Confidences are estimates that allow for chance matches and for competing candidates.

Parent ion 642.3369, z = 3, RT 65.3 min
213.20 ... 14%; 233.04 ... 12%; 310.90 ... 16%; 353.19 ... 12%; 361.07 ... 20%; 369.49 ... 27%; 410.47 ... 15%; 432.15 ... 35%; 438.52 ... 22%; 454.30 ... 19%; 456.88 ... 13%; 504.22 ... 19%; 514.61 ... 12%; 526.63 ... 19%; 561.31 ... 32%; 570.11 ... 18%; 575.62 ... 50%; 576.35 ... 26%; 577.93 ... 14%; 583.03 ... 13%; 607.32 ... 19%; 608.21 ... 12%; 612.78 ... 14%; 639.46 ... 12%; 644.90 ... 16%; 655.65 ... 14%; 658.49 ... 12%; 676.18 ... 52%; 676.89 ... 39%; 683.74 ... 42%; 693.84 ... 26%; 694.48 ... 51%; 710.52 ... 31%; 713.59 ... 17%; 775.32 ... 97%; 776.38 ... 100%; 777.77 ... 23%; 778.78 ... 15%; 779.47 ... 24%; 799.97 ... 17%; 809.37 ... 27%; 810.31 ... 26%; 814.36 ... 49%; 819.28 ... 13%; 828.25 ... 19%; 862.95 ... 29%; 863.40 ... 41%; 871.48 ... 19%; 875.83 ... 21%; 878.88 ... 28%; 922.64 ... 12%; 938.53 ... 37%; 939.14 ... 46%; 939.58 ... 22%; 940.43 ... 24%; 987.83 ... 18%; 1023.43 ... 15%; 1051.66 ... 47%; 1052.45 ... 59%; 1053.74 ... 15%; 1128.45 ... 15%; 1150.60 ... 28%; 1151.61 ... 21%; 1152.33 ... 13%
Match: KVGPEGGLAELVVDEAEGR - 0.99
PTMs: none
Intensity explained: 30%
Bonds covered: 9 of 18
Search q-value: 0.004
Measured neutral mass: 1923.989 Da
Specificity: one end was not made by the enzyme
What each peak is: 361.07: y3, 432.15: y4, 526.63: b11++, 561.31: y5, 575.62: b12++, 607.32: b7-H2O, 676.18: y6, 775.32: y7, 809.37: b9, 875.83: b18++, 938.53: b10, 1051.66: b11, 1150.60: b12, 1151.61: b12 iso1

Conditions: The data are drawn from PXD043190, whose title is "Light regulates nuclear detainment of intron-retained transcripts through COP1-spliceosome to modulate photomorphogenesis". This one is from Arabidopsis thaliana. Recorded for this sample: genotype: DCS6 overexpression (YFP tag); treatment: immunoprecipitation bait DCS6 (YFP tag). Proteins were subjected to digestion with trypsin. Data were collected with HCD fragmentation on Orbitrap Fusion. The fragment scans are low resolution (about ±0.5 m/z).